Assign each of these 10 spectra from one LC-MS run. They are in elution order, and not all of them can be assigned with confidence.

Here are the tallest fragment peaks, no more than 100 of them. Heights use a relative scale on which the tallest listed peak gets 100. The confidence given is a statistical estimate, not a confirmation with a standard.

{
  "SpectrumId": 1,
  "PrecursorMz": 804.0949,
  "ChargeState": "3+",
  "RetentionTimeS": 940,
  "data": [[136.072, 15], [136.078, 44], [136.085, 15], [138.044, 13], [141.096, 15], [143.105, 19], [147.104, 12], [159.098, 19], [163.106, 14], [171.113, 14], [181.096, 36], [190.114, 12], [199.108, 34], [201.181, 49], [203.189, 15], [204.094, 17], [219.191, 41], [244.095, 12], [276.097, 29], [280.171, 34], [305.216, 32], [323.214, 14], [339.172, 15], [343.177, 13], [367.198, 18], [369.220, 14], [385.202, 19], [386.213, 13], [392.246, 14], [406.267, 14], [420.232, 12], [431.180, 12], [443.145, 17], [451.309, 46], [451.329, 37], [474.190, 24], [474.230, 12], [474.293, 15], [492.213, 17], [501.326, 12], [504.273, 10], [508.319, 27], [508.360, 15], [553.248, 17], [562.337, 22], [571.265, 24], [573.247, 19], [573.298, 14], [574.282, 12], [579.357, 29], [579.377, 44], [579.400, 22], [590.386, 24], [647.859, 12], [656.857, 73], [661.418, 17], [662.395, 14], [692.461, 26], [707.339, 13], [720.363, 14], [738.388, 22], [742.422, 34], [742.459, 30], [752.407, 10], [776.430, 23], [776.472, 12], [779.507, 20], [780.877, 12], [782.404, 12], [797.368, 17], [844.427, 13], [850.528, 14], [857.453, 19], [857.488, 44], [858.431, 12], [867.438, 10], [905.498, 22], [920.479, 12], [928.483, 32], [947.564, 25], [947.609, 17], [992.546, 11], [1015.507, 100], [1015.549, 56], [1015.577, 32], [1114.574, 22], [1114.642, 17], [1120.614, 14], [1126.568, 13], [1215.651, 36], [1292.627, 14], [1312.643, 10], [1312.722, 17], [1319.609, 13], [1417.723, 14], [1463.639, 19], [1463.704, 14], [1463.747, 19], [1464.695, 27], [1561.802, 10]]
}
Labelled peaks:
| m/z | ion |
|---|---|
| 451.309 | y1+ +K(+304.21) |
| 579.377 | y3+ +AG |
| 692.461 | y4+ +L |
| 779.507 | y5+ +S |
| 850.528 | y6+ +A |
| 947.564 | y7+ +P |
| 474.293 | y7++ |
| 406.267 | b1+ +(+304.21)-T |
| 590.386 | b3+ +LA |
| 661.418 | b4+ +A |
| 776.430 | b5+ +D |
| 905.498 | b6+ +E |
| 1292.627 | b10+ |
| 1463.704 | b12+ +GN |
| 1215.651 | y10-H2O+ |
| 501.326 | b2-H2O+ |
Rank 1: (+304.21)-TLAADESQGN(+0.98)GNPASLAGK(+304.21) 0.85
Calculated monoisotopic mass: 2409.2597 Da | Backbone bonds with an ion: 12 of 18 | From protein: Ras-related protein (Ahy_A03g010616, A0A445DMY3)

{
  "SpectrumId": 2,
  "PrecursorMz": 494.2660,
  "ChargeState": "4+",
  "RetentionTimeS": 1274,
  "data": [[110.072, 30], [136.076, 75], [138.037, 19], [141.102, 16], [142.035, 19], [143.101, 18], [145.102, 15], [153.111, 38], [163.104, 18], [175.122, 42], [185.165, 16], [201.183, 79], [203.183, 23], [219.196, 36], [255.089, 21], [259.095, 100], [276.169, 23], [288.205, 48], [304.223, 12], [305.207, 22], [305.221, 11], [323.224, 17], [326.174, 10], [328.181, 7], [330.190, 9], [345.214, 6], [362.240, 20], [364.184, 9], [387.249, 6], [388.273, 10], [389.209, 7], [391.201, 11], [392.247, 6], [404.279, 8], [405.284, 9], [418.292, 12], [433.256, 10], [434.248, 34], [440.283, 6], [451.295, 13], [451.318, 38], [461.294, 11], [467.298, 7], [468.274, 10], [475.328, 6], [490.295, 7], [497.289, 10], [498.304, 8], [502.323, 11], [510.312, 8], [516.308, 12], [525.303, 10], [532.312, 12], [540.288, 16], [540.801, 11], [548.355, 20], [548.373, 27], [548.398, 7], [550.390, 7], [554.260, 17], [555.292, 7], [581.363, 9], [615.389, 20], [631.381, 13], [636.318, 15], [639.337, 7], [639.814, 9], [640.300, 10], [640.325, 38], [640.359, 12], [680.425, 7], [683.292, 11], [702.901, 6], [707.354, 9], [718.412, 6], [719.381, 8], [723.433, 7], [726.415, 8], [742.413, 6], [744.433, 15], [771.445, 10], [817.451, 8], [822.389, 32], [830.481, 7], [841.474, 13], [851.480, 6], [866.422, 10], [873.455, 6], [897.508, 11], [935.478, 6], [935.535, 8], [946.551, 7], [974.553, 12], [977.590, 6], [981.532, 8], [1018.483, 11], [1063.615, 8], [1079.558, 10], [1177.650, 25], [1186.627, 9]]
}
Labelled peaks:
| m/z | ion |
|---|---|
| 175.122 | y1+ +R |
| 276.169 | y2+ +T |
| 391.201 | y3+ +D |
| 554.260 | y4+ +Y |
| 683.292 | y5+ +E |
| 345.214 | b3++ +(+304.21)-MRP |
| 935.535 | b5+ +VF |
| 468.274 | b5++ |
| 1063.615 | b7+ +AG |
| 532.312 | b7++ |
| 1177.650 | b8+ +N |
| 771.445 | b4-NH3+ |
| 136.076 | immonium Y |
Rank 1: (+304.21)-MRPVFAGNLEYDTR selected as M+1 0.70

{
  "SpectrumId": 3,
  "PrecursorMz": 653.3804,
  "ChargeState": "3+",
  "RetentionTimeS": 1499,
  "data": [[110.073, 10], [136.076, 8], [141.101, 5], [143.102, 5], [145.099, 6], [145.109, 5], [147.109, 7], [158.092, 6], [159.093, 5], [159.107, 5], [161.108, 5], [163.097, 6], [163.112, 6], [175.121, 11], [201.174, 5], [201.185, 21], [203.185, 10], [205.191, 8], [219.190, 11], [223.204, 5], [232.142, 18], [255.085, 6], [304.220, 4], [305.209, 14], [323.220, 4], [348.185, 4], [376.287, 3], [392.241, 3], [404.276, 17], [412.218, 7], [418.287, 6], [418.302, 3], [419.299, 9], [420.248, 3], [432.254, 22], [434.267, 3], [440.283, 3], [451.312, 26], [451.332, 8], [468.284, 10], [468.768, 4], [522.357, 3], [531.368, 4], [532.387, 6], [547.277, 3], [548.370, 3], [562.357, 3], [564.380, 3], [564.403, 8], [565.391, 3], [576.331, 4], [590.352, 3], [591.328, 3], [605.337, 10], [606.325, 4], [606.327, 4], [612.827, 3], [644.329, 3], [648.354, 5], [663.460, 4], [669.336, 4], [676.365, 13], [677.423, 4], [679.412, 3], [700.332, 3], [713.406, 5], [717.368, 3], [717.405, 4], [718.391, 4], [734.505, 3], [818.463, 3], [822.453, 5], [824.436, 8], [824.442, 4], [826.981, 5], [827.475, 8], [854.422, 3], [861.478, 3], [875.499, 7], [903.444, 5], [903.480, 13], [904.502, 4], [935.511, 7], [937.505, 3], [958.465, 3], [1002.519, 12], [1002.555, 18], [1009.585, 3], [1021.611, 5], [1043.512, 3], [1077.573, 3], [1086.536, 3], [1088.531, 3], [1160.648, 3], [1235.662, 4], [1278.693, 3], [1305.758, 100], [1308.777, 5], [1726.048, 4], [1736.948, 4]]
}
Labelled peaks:
| m/z | ion |
|---|---|
| 451.312 | y1+ +K(+304.21) |
| 564.403 | y2+ +I |
| 663.460 | y3+ +V |
| 734.505 | y4+ +A |
| 1021.611 | y7+ +ASE |
| 468.284 | b1+ +(+304.21)-Y |
| 605.337 | b2+ +H |
| 676.365 | b3+ +A |
| 412.218 | b4++ +F |
| 468.768 | b5++ +L |
| 440.283 | a1+ |
| 110.073 | immonium H |
| 136.076 | immonium Y |
| 305.209 | cleaved tag |
Rank 1: (+304.21)-YHAFLASEAVIK(+304.21) selected as M+1 0.99
Calculated monoisotopic mass: 1956.1294 Da | Backbone bonds with an ion: 9 of 11

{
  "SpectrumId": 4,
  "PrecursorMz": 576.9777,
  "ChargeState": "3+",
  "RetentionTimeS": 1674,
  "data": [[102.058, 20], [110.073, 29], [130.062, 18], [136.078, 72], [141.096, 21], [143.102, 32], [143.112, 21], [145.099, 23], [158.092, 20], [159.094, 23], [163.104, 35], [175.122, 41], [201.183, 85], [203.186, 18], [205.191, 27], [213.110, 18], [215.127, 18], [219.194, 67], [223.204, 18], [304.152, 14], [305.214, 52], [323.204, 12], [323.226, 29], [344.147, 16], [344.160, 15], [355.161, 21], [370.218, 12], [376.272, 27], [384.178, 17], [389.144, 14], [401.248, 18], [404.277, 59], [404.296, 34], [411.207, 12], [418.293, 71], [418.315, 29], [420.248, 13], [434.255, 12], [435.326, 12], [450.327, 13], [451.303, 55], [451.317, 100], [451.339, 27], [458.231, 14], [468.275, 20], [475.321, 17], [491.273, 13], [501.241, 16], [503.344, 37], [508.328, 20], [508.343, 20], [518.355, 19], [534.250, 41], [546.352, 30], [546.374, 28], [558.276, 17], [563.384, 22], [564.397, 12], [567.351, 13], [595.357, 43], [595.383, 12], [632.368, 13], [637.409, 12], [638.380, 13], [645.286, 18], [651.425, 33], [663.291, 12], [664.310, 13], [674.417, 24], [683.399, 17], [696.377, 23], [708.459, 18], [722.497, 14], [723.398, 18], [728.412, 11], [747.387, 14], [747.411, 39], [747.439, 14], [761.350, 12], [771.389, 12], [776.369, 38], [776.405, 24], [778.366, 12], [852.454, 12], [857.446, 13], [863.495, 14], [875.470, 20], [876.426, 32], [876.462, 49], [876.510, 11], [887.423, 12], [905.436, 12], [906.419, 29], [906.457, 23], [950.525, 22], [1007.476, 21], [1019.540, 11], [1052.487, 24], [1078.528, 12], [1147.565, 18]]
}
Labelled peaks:
| m/z | ion |
|---|---|
| 175.122 | y1+ +R |
| 534.250 | y4+ +TEE |
| 663.291 | y5+ +E |
| 776.369 | y6+ +L |
| 905.436 | y7+ +E |
| 1052.487 | y8+ +F |
| 418.293 | b1+ +(+304.21)-L |
| 546.352 | b2+ +Q |
| 674.417 | b3+ +Q |
| 950.525 | b5+ +FE |
| 158.092 | y1-NH3+ |
| 645.286 | y5-H2O+ |
| 887.423 | y7-H2O+ |
| 518.355 | a2+ |
| 305.214 | cleaved tag |
Rank 1: (+304.21)-LQQFELETEER selected as M+3 0.99
Calculated monoisotopic mass: 1724.8888 Da | Backbone bonds with an ion: 8 of 10

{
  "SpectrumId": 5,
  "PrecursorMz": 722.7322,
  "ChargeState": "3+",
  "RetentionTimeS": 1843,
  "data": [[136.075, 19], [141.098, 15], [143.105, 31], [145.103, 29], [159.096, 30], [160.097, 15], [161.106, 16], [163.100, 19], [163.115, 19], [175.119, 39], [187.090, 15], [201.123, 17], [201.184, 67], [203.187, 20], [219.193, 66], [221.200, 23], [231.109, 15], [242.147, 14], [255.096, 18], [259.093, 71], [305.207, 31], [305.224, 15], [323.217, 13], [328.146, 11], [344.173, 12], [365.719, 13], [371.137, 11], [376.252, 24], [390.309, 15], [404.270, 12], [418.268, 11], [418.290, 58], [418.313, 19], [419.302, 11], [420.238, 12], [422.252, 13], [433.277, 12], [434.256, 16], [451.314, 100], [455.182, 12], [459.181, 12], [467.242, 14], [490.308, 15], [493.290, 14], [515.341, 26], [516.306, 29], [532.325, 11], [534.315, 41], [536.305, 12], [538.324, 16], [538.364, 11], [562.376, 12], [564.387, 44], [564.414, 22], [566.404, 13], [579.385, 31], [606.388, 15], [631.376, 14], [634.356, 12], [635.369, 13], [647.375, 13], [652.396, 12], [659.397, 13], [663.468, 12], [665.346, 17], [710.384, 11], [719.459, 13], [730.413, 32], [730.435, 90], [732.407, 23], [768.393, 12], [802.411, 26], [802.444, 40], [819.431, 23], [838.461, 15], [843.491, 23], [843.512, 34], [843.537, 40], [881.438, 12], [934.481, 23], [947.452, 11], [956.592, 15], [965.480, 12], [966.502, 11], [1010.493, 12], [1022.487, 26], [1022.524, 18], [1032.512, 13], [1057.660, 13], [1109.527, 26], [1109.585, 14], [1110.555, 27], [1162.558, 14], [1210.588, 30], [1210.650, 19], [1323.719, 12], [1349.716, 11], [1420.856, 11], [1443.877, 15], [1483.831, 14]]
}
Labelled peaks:
| m/z | ion |
|---|---|
| 175.119 | y1+ +R |
| 802.444 | y7+ |
| 1022.524 | y9+ +GY |
| 1210.588 | y11+ +TS |
| 376.252 | b1+ +(+304.21)-A |
| 433.277 | b2+ +G |
| 534.315 | b3+ +T |
| 631.376 | b4+ +P |
| 730.435 | b5+ +V |
| 843.512 | b6+ +I |
| 956.592 | b7+ +I |
| 1057.660 | b8+ +T |
| 710.384 | y13-NH3++ |
| 516.306 | b3-H2O+ |
| 136.075 | immonium Y |
Rank 1: (+304.21)-AGTPVIITSGYATDNIIR 0.99
Calculated monoisotopic mass: 2165.1999 Da | Backbone bonds with an ion: 11 of 17 | Cleavage: one end was not made by the enzyme

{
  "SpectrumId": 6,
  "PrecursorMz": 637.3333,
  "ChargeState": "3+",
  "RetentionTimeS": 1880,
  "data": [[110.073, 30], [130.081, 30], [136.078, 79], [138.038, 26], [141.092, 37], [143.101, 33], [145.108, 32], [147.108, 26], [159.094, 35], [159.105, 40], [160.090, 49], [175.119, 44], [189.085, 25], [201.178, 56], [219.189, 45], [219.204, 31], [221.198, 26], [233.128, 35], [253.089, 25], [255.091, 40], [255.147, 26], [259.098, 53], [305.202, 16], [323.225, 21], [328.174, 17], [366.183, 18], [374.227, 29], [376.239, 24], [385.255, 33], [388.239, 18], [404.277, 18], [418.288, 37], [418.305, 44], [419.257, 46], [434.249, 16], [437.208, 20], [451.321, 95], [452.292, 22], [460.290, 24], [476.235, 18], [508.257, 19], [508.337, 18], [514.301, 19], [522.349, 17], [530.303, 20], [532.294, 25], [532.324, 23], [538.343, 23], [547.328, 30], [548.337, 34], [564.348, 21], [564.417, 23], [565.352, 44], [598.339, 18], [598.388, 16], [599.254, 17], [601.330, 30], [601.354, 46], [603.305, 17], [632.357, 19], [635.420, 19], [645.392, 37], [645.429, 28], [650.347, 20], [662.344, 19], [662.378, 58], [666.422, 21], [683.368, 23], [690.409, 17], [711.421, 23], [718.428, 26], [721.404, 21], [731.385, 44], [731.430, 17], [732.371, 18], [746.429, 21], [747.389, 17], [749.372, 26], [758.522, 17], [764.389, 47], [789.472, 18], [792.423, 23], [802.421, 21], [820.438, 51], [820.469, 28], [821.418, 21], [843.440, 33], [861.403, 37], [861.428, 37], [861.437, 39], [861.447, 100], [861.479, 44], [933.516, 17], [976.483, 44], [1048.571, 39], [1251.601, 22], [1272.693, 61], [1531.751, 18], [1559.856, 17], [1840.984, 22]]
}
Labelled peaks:
| m/z | ion |
|---|---|
| 175.119 | y1+ +R |
| 385.255 | y3+ +LP |
| 514.301 | y4+ +E |
| 601.330 | y5+ +S |
| 764.389 | y6+ +Y |
| 861.447 | y7+ +P |
| 976.483 | y8+ +D |
| 547.328 | b2+ +(+304.21)-LE |
| 662.378 | b3+ +D |
| 820.438 | b5+ +SA |
| 933.516 | b6+ +I |
| 255.147 | y2-NH3+ |
| 843.440 | y7-H2O+ |
| 731.385 | b4-H2O+ |
| 802.421 | b5-H2O+ |
| 136.078 | immonium Y |
| 548.337 | b2+ 13C |
Rank 1: (+304.21)-LEDSAIDPYSELPR selected as M+1 0.99
Calculated monoisotopic mass: 1907.9783 Da | Backbone bonds with an ion: 10 of 13 | From protein: Uncharacterized protein (Ahy_A01g003830, A0A445ETY4)

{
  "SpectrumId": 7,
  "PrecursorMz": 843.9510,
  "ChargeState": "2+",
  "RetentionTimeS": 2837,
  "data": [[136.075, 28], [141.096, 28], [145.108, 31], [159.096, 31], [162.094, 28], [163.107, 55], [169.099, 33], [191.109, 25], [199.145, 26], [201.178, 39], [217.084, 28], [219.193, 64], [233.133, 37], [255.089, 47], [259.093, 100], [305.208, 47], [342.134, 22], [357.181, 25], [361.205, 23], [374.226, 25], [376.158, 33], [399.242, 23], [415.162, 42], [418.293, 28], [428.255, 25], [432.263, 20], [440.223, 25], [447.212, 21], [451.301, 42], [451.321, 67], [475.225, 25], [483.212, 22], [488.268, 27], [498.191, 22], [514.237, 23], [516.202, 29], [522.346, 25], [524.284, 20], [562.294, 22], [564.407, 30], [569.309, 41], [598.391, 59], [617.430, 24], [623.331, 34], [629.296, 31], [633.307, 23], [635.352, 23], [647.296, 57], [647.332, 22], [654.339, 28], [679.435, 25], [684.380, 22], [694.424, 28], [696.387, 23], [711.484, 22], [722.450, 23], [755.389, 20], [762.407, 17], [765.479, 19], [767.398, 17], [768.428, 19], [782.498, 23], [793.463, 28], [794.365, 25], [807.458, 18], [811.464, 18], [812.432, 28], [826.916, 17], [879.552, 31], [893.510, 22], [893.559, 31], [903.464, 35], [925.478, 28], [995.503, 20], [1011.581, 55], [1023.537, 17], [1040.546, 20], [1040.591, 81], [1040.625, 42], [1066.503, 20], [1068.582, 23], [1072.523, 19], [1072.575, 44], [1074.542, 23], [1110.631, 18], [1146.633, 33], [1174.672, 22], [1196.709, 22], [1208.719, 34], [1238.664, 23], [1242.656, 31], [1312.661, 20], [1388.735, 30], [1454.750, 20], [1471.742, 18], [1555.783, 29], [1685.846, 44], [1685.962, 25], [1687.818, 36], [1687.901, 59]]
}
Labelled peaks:
| m/z | ion |
|---|---|
| 647.296 | y6+ |
| 794.365 | y7+ +F |
| 617.430 | b3+ +AIK(+304.21) |
| 1040.625 | b6+ +FEF |
| 1208.719 | b8+ +PA |
| 1454.750 | b10+ +MD |
| 1555.783 | b11+ +T |
| 629.296 | y6-H2O+ |
| 305.208 | cleaved tag |
Rank 1: AIK(+304.21)FEFPAMDTL 0.50

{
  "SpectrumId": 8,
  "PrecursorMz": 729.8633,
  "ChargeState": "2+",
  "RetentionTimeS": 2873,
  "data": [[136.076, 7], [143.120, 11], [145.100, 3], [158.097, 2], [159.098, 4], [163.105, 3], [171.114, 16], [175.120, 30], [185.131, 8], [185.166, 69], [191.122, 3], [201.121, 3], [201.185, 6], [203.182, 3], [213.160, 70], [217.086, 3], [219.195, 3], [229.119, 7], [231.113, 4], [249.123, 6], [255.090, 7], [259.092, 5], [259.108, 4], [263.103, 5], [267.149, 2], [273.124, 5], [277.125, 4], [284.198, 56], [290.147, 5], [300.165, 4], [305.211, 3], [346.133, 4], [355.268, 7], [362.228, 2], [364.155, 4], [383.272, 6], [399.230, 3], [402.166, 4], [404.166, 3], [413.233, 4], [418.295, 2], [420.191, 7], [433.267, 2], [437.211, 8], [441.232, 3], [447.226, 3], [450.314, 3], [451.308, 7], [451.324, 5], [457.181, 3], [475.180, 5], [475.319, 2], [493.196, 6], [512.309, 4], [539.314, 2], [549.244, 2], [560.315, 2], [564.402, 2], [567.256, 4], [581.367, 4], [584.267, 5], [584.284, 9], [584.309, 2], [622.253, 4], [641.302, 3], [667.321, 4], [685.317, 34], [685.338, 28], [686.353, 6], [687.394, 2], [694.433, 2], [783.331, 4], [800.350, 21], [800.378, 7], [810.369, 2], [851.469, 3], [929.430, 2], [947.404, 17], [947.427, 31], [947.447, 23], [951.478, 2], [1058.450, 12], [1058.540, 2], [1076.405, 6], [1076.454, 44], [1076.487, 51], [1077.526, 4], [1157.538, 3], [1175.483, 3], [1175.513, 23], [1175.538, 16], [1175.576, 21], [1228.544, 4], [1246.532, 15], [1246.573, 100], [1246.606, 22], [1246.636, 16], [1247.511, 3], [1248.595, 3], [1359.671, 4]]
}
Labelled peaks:
| m/z | ion |
|---|---|
| 175.120 | y1+ +R |
| 290.147 | y2+ +D |
| 437.211 | y3+ +F |
| 584.284 | y4+ +F |
| 685.338 | y5+ +T |
| 947.427 | y7+ +FD |
| 1175.538 | y9+ +VE |
| 1246.573 | y10+ +A |
| 1359.671 | y11+ +I |
| 213.160 | b2+ +VI |
| 284.198 | b3+ +A |
| 512.309 | b5+ +VE |
| 273.124 | y2-NH3+ |
| 420.191 | y3-NH3+ |
| 567.256 | y4-NH3+ |
| 667.321 | y5-H2O+ |
| 783.331 | y6-NH3+ |
| 1058.450 | y8-H2O+ |
| 1157.538 | y9-H2O+ |
| 185.166 | a2+ |
| 171.114 | int. AV |
| 185.131 | int. IA |
| 229.119 | int. VE |
| 231.113 | int. TF-H2O |
| 249.123 | int. TF |
| 263.103 | int. FD |
| 447.226 | int. AVEF |
| 493.196 | int. EFDT |
Rank 1: VIAVEFDTFFDR 0.99
Calculated monoisotopic mass: 1457.7191 Da | Backbone bonds with an ion: 9 of 11 | From protein: Legume lectin domain-containing protein (Ahy_A09g041451, A0A445BCT0)

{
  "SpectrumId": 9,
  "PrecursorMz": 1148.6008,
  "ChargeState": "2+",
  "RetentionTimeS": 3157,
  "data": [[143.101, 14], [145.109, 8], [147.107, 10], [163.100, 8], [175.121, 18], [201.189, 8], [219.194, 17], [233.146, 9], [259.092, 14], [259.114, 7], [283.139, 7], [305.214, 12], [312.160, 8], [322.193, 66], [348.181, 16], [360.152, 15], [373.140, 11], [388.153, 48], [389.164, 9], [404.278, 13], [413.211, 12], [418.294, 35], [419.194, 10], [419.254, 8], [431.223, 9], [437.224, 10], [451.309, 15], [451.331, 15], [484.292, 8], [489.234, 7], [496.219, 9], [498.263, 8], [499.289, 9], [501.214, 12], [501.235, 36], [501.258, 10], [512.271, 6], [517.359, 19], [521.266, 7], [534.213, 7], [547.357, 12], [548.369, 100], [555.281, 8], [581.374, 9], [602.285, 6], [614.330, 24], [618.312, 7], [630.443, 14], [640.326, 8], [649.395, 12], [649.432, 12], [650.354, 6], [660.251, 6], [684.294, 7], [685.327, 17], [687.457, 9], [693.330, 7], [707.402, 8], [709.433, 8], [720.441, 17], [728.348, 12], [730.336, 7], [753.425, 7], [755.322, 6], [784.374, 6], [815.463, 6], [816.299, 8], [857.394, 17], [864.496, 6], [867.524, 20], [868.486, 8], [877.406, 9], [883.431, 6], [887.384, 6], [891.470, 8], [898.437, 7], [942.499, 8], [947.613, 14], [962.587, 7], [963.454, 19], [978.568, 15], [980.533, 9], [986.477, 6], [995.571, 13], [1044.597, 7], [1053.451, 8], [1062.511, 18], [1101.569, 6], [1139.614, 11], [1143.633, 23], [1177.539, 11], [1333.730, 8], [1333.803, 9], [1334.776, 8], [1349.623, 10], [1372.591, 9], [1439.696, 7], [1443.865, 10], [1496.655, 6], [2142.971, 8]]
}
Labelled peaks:
| m/z | ion |
|---|---|
| 175.121 | y1+ +R |
| 963.454 | y8+ |
| 1062.511 | y9+ +V |
| 1177.539 | y10+ +D |
| 1496.655 | y13+ +FGD |
| 418.294 | b1+ +(+304.21)-I |
| 517.359 | b2+ +V |
| 630.443 | b3+ +I |
| 687.457 | b4+ +G |
| 947.613 | b6+ +LF |
| 419.194 | y3-NH3+ |
| 1139.614 | precursor-H2O++ |
Rank 1: (+304.21)-IVIGLFGDDVPQ(+0.98)TAENFR 0.75; else (+304.21)-IVIGLFGDDVPQTAEN(+0.98)FR 0.15

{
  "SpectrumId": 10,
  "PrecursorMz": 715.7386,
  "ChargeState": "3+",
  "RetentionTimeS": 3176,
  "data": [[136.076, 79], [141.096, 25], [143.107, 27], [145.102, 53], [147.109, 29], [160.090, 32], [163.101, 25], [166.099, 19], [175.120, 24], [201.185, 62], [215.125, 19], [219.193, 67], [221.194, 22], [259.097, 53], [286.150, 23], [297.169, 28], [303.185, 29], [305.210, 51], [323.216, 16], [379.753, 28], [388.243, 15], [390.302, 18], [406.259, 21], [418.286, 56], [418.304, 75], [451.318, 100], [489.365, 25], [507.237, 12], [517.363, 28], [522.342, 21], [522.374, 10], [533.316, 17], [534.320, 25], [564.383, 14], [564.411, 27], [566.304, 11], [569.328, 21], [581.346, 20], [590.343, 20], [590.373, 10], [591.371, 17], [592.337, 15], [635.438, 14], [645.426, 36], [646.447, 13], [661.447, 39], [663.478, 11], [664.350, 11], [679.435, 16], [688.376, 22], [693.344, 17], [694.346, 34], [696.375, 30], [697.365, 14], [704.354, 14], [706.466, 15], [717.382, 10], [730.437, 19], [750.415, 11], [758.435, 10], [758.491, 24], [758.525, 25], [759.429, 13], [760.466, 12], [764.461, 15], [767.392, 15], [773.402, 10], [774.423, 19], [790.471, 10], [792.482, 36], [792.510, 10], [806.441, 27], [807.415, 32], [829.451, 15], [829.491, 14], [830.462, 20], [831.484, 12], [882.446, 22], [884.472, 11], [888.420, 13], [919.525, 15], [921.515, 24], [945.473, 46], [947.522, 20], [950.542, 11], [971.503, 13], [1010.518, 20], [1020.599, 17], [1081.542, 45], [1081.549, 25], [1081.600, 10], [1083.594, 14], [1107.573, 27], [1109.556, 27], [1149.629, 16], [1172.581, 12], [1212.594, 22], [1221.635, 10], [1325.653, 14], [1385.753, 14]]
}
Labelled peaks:
| m/z | ion |
|---|---|
| 451.318 | y1+ +K(+304.21) |
| 635.438 | y3+ +LA |
| 706.466 | y4+ +A |
| 418.304 | b1+ +(+304.21)-L |
| 696.375 | b3+ +YD |
| 882.446 | b5+ +AD |
| 1010.518 | b6+ +Q |
| 1081.549 | b7+ +A |
| 1212.594 | b8+ +M |
| 1325.653 | b9+ +L |
| 390.302 | a1+ |
| 136.076 | immonium Y |
| 305.210 | cleaved tag |
Rank 1: (+304.21)-LYDADQAMLIALAK(+304.21) selected as M+1 0.99
Calculated monoisotopic mass: 2143.2172 Da | Backbone bonds with an ion: 10 of 13

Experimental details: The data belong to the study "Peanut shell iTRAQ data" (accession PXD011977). In terms of species, the sample is from Arachis hypogaea. Sample conditions: run type: fraction series; material: shell; extract: high-pH reversed-phase peptide fraction; itraq channels: mixed treatment conditions. The digesting enzyme was trypsin. MS/MS acquired on TripleTOF 5600.